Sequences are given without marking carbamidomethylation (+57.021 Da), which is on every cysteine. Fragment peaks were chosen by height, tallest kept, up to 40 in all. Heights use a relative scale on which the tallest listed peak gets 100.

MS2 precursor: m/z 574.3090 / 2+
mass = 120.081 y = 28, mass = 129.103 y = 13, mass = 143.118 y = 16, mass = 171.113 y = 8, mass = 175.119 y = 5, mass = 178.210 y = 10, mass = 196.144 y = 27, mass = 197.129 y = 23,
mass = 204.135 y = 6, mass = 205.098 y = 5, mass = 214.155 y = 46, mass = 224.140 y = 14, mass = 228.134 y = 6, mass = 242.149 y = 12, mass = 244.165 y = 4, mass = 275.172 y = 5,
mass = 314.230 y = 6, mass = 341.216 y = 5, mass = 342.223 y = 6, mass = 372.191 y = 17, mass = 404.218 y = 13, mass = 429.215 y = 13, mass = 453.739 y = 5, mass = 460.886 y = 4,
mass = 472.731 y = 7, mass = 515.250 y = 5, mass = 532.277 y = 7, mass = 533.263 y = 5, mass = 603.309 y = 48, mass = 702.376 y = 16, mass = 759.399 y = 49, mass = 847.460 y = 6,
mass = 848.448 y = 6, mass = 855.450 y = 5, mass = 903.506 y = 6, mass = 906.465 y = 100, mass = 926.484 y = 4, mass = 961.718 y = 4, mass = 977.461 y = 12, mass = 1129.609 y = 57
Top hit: QIFGVAQEAGK
Confidence: 99%
Chemical formula: C51H82N14O16; Monoisotopic mass: 1146.6033 Da; Backbone bonds with an ion: 8 of 10; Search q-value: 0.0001; Order not fixed by the main ion series: Q1-I2, G10-K11
Fragment assignments:
- 120.081: imm. F
- 129.103: y1-H2O
- 143.118: VA-CO internal
- 171.113: VA internal
- 204.135: y2
- 205.098: FG internal
- 214.155: a2
- 224.140: b2-H2O
- 228.134: GVA internal
- 242.149: b2
- 275.172: y3
- 372.191: b3-NH3
- 404.218: y4
- 429.215: b4-NH3
- 453.739: y9++
- 515.250: y5-NH3
- 532.277: y5
- 603.309: y6
- 702.376: y7
- 759.399: y8
- 855.450: b8-H2O
- 906.465: y9
- 926.484: b9-H2O

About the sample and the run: The study covers Spodoptera frugiperda and Trichoplusia ni. The sample: strain: High Five; material: cells; extract: tryptic peptides, high pH reversed-phase prefractionated; method: MaxQuant Andromeda peak list, HCD FTMS. The digestion used trypsin. Where isotope peaks gave a fragment's charge, it was converted to its singly charged m/z.